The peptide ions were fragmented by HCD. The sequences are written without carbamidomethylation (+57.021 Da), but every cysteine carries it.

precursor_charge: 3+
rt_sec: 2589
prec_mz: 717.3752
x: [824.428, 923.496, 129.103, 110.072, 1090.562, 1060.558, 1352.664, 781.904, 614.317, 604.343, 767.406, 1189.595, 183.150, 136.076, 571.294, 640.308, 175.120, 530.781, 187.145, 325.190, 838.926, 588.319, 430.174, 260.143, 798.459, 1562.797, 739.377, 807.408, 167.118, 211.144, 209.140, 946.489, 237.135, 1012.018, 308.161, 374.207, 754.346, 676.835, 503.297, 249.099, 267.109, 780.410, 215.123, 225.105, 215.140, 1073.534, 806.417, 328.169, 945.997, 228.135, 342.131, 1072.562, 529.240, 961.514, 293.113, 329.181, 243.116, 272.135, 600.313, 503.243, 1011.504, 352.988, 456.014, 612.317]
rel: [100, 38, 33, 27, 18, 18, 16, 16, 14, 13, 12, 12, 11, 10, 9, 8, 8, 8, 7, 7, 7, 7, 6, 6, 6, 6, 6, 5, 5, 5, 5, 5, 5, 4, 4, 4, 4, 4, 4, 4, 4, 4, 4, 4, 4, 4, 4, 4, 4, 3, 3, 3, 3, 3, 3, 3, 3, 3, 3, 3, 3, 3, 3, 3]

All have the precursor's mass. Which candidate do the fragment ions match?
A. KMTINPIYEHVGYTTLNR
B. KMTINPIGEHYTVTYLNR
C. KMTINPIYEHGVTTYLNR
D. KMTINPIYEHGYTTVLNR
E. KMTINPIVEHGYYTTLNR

A, i.e. KMTINPIYEHVGYTTLNR. Matched b and y ions per candidate: 22 for A, 11 for B, 19 for C, 18 for D and 15 for E.

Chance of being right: 99%
Annotated peaks: 824.428: y7, 923.496: y8, 110.072: Imm-H, 1090.562: b9, 1060.558: y9, 1352.664: y11, 781.904: y13++, 614.317: b10++, 604.343: y5, 767.406: y6, 1189.595: y10, 183.150: internal PI-CO, 136.076: Imm-Y, 571.294: b5-NH3, 640.308: internal PIYEH, 175.120: y1, 530.781: y9++, 187.145: internal TI-CO, 325.190: internal INP, 838.926: y14++, 588.319: b5, 430.174: internal YEH, 260.143: b2, 798.459: b7, 1562.797: y13, 739.377: internal PIYEHV, 807.408: y7-NH3, 211.144: internal PI, 209.140: internal HV-CO, 237.135: internal HV, 374.207: internal PIY, 676.835: y11++, 503.297: y4, 249.099: internal EH-H2O, 267.109: internal EH, 215.140: internal TI, 1073.534: b9-NH3, 806.417: y7-H2O, 945.997: y16++, 228.135: internal IN, 1072.562: b9-H2O, 529.240: internal YEHV, 961.514: b8, 293.113: internal YE, 329.181: internal TIN, 243.116: b2-NH3, 272.135: y2-NH3, 1011.504: y17++